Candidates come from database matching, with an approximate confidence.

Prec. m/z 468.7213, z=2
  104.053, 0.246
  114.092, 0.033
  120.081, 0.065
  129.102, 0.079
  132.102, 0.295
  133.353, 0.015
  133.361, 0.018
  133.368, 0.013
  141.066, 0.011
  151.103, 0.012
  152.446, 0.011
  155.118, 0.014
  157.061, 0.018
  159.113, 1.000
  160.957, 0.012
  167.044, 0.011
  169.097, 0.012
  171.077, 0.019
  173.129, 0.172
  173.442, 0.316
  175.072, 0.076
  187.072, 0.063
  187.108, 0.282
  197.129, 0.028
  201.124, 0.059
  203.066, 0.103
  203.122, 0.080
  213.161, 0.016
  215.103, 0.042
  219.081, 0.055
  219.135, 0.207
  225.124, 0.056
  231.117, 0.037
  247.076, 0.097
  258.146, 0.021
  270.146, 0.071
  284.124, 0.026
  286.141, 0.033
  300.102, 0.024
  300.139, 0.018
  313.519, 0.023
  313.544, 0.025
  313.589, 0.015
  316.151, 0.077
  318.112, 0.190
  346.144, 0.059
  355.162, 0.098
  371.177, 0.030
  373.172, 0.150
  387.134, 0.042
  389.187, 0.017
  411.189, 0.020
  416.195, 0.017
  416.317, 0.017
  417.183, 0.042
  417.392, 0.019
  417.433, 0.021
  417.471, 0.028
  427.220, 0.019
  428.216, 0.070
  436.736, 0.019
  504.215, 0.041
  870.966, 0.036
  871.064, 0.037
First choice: SVADMVDSI (confidence 0.99)
Formula: C38H65N9O16S | Calculated mass: 935.4270 Da | Mass error: +1.1 ppm | Share of listed intensity explained: 70% | Bonds covered: 6 of 8 | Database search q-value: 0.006 | Protein match: Ubiquitin-conjugating enzyme E2 variant 3 (UEVLD, Q8IX04) | Position in protein: 393-401 | Organism: Homo sapiens
Peak labels:
- y1, 132.102
- y2, 219.135
- b2, 187.108
- b3, 258.146
- b4, 373.172
- b5, 504.215
- y1-H2O, 114.092
- y2-H2O, 201.124
- y3-H2O, 316.151
- b2-H2O, 169.097
- b4-H2O, 355.162
- a2, 159.113
- internal DS-CO, 175.072
- internal AD, 187.072
- internal DS, 203.066
- internal MV-CO, 203.122
- internal VD, 215.103
- internal DM-CO, 219.081
- internal MV, 231.117
- internal DM, 247.076
- internal VAD, 286.141
- internal ADM, 318.112
- internal DMV, 346.144
- internal VADM, 417.183
- imm(M), 104.053

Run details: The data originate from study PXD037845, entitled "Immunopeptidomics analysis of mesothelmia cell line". The sample comes from Homo sapiens. Cryomilled cells lysed in IGEPAL buffer; HLA-I complexes captured with W6/32 antibody, eluted with 10% acetic acid, RP-HPLC fractionated into 48 fractions concatenated to 10; nanoLC C18 Orbitrap Fusion DDA, HCD, no enzyme. Sample preparation did not include digestion with a protease. What were the spectra measured on? Orbitrap Fusion.